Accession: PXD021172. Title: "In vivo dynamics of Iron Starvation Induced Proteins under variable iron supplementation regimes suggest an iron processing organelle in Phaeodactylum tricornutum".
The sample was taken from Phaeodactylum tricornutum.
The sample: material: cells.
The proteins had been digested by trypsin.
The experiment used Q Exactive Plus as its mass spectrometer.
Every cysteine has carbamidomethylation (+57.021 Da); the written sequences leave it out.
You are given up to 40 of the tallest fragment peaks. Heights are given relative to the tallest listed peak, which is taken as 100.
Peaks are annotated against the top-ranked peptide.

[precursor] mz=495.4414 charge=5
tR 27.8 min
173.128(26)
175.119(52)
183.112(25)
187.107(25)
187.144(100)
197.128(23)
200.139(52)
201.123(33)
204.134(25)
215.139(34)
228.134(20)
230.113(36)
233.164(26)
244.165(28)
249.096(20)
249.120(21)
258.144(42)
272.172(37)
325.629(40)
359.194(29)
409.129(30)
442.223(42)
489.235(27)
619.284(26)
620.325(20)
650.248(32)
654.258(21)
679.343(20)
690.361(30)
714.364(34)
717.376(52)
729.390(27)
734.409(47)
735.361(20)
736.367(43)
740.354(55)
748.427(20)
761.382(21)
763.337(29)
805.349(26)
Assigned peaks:
* 620.325 = y(5)
* 717.376 = y(6)
* 359.194 = y(6) 2+
* 740.354 = y(13) 2+
* 654.258 = b(5)
* 258.144 = y(2)-H2O
* 619.284 = y(11)-NH3 2+
* 249.096 = b(2)-NH3
* 409.129 = b(3)-NH3
* 489.235 = b(8)-NH3 2+
* 650.248 = int(PQDHGD)
Candidates:
* QHCVELNLPQDHGDLPSEKEK | tentative
Neutral mass: 2472.171 Da